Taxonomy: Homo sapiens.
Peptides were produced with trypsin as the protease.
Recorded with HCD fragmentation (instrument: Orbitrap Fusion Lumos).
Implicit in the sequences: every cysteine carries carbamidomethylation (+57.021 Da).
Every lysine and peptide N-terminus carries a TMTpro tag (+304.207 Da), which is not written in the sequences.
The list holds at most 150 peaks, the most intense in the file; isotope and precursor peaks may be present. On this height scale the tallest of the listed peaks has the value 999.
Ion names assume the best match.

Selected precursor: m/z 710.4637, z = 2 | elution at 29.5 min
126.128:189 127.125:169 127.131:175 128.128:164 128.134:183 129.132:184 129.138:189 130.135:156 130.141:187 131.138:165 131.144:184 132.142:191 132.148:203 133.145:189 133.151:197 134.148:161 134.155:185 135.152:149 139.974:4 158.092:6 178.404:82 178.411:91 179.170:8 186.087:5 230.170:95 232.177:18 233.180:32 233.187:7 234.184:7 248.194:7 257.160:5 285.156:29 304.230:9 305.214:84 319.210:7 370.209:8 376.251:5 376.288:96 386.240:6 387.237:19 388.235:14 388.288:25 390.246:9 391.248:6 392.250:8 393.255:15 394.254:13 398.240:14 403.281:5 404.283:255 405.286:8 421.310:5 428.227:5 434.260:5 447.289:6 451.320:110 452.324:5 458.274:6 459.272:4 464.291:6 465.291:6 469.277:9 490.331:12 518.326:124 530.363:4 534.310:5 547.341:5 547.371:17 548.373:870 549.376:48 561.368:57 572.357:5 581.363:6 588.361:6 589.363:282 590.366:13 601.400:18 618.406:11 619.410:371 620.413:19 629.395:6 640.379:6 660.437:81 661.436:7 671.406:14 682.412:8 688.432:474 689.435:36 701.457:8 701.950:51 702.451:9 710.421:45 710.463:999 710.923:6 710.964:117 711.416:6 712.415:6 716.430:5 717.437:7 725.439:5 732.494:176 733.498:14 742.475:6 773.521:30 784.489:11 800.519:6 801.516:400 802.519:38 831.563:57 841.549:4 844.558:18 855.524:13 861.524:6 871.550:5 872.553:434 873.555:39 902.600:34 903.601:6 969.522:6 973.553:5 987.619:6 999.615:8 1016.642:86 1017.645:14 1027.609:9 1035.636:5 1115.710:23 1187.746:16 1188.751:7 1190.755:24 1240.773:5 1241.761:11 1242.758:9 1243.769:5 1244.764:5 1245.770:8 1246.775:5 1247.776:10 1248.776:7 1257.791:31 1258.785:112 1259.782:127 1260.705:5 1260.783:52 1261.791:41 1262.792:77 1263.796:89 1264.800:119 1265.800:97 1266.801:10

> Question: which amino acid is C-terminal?
K, lysine.

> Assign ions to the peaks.
451.32 → y1
548.37 → y2
619.41 → y3
732.49 → y4
831.56 → y5
902.60 → y6
1016.64 → y7
404.28 → b1
518.33 → b2
589.36 → b3
688.43 → b4
801.52 → b5
872.55 → b6
530.36 → y2-H2O
601.40 → y3-H2O
999.62 → y7-NH3
671.41 → b4-NH3
784.49 → b5-NH3
855.52 → b6-NH3
376.29 → a1
490.33 → a2
561.37 → a3
660.44 → a4
773.52 → a5
844.56 → a6
701.46 → parent-H2O++
701.95 → parent-NH3++
710.46 → parent++
158.09 → internal NA-CO
186.09 → internal NA
285.16 → internal NAV
398.24 → internal NAVI
305.21 → whole tag
126.13 → reporter ion
127.13 → reporter ion
127.13 → reporter ion
128.13 → reporter ion
128.13 → reporter ion
129.13 → reporter ion
129.14 → reporter ion
130.14 → reporter ion
130.14 → reporter ion
131.14 → reporter ion
131.14 → reporter ion
132.14 → reporter ion
132.15 → reporter ion
133.15 → reporter ion
133.15 → reporter ion
134.15 → reporter ion
134.16 → reporter ion
135.15 → reporter ion
405.29 → b1 isotope
452.32 → y1 isotope
549.38 → y2 isotope
590.37 → b3 isotope
620.41 → y3 isotope
661.44 → a4 isotope
689.44 → b4 isotope
702.45 → parent-NH3++ isotope
710.96 → parent++ isotope
733.50 → y4 isotope
802.52 → b5 isotope
873.56 → b6 isotope
903.60 → y6 isotope
1017.65 → y7 isotope

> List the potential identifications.
* VNAVIAPK [99%]

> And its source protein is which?
Structural maintenance of chromosomes protein 5 (SMC5, Q8IY18), residues 535 to 542.

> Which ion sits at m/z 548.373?
The signal at m/z 548.373 corresponds to y2, namely the last 2 residues (PK), charge 1+.

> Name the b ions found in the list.
b1, b2, b3, b4, b5 and b6.

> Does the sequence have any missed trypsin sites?
Missed sites: 0.